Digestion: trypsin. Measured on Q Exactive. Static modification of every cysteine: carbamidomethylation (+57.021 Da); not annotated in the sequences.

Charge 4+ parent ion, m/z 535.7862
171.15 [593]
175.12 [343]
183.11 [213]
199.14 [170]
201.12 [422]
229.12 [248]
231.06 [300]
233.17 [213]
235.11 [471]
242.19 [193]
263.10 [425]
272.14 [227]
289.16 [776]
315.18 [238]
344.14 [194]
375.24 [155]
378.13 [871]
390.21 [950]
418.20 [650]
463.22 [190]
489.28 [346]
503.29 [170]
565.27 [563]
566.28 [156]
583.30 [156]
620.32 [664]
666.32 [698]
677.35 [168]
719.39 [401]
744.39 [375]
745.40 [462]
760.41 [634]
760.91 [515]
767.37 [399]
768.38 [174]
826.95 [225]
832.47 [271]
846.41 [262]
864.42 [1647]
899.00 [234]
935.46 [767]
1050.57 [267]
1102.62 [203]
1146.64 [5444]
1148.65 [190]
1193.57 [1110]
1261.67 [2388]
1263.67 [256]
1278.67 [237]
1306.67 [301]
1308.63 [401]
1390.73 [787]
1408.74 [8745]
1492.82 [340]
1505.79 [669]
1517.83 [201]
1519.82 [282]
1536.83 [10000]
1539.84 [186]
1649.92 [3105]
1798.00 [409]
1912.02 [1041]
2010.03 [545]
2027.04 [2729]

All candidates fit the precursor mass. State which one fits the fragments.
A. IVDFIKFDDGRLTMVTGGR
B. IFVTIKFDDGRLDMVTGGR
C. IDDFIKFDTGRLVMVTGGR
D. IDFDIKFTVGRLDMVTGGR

IDDFIKFDTGRLVMVTGGR (C).

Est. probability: 99%
Marked peaks: y1 175.12, a2 201.12, b2 229.12, internal DD 231.06, internal DF-CO 235.11, internal IK 242.19, internal DF 263.10, y3-NH3 272.14, y3 289.16, internal TGR 315.18, b3 344.14, internal DDF 378.13, y4 390.21, y5 489.28, y6 620.32, y7 719.39, b13++ 760.91, y8 832.47, y16++ 899.00, y11 1146.64, y12 1261.67, y13-H2O 1390.73, y13 1408.74, y14-NH3 1519.82, y14 1536.83, y15 1649.92, y17 1912.02, y18-NH3 2010.03, y18 2027.04